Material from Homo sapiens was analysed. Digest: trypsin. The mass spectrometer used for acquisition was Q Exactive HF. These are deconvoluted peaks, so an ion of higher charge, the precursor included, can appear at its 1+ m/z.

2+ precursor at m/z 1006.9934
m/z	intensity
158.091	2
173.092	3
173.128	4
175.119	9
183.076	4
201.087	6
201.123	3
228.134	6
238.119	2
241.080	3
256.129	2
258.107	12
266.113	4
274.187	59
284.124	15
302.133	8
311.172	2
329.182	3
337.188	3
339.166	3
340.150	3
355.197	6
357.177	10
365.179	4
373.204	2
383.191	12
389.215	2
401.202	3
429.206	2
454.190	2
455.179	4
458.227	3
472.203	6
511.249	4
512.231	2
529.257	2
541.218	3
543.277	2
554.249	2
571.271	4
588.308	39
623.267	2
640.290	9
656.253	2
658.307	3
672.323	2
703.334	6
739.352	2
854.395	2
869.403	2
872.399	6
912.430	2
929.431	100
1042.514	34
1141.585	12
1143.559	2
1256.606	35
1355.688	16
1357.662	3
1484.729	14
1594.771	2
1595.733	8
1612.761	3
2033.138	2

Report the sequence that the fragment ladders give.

The precursor's neutral mass is 2011.972 Da, given m/z 1006.9934 and charge 2+.

y ions: C-terminus first, starting mass water plus a proton (19.018):
y1 175.119: +156.101 = R
y2 274.187: +99.068 = V
y3 389.215: +115.028 = D
y ion 588.308: +199.093 = a gap that could be A + Q
y ion 703.334: +115.026 = D
y ion 929.431: +226.097 = a gap that could be E + P
y ion 1042.514: +113.083 = L/I
y ion 1141.585: +99.071 = V
y ion 1256.606: +115.021 = D
y ion 1355.688: +99.082 = V
y ion 1484.729: +129.041 = E
MH+ exceeds the last y ion by 528.25, corresponding to a gap, not read here

In the b series, reading runs from the N-terminus and begins at a proton (1.007):
b2 201.087: +200.080 = a gap that could be A + E, or C + P
b3 302.133: +101.046 = T
b4 401.202: +99.069 = V
b5 529.257: +128.055 = Q
b6 658.307: +129.050 = E
b8 872.399: +214.092 = a gap that could be D + V

From these steps alone: (200.080 Da)TVQEVDVL(226.097 Da)D(199.093 Da)DVR. Mass does not tell L from I, so L stands for either.

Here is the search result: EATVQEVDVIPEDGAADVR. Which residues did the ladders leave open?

The gap of 200.080 is EA, calculated 200.080.
The gap of 226.097 is PE, calculated 226.095.
The gap of 199.093 is GAA, calculated 199.096.
Calculated mass 2011.970 Da; observed 2011.972 Da.

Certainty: 99%
Fragment matches: y9 (929.431); y2 (274.187); y6 (588.308); y12 (1256.606); y10 (1042.514); y13 (1355.688); b3-H2O (284.124); y14 (1484.729); y11 (1141.585); b4-H2O (383.191); internal QE (258.107); internal VQE (357.177); y1 (175.119); b6-H2O (640.290); y15-NH3 (1595.733); b3 (302.133); y7 (703.334); internal QEVD (472.203); internal VQ (228.134); b8 (872.399); b2 (201.087); internal TV-CO (173.128); b5-H2O (511.249); b2-H2O (183.076); internal TVQ (329.182); b6 (658.307); b4 (401.202); a2 (173.092); internal TVQE (458.227); internal VQE-H2O (339.166); internal TV (201.123); y15 (1612.761); internal TVQ-H2O (311.172); b5 (529.257); y3 (389.215); b7-H2O (739.352); b5-NH3 (512.231); b8-H2O (854.395); y15-H2O (1594.771); y1-NH3 (158.091); a4 (373.204)